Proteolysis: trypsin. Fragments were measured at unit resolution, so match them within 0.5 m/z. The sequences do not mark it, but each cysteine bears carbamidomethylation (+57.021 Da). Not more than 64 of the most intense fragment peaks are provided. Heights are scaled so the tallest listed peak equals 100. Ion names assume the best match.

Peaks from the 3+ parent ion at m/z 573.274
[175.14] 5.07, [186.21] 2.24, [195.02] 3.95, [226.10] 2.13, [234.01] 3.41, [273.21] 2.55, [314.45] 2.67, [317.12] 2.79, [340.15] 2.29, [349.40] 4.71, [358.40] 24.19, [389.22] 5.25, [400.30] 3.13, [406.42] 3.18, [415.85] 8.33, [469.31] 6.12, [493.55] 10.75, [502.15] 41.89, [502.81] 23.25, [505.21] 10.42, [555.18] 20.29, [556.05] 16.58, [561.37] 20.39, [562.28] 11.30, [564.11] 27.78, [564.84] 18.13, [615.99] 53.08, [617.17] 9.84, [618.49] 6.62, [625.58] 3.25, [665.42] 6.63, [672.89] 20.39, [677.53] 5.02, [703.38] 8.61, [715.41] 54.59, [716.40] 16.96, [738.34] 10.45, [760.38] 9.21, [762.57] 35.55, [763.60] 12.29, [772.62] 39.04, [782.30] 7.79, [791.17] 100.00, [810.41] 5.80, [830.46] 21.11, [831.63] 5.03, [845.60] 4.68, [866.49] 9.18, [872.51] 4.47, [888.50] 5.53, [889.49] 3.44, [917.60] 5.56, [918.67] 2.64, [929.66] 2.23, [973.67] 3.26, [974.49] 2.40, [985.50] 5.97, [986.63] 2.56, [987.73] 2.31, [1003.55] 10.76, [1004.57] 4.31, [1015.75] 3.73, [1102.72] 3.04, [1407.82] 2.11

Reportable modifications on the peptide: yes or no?
No, none.

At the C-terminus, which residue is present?
Arginine [R].

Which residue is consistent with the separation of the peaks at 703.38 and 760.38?
With a residue mass of 57.02, glycine (G) matches the gap of 57.00.

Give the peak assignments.
175.14 y1, 195.02 b2, 273.21 y2-NH3, 358.40 y6(2+), 389.22 y3, 415.85 y7(2+), 469.31 b5, 502.15 b10(2+), 615.99 b6, 617.17 b6+i, 618.49 y5, 625.58 y11(2+), 665.42 b13(2+), 703.38 b7, 715.41 y6, 716.40 y6+i, 760.38 b8, 762.57 y14(2+), 772.62 b15(2+), 791.17 y15(2+), 830.46 y7, 831.63 y7+i, 888.50 b9, 889.49 b9+i, 985.50 b10-H2O, 986.63 b10-H2O+i, 1003.55 b10, 1004.57 b10+i, 1015.75 y9, 1102.72 y10

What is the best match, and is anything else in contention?
* HGGGCFSGKDPTKVDR (confidence 99%)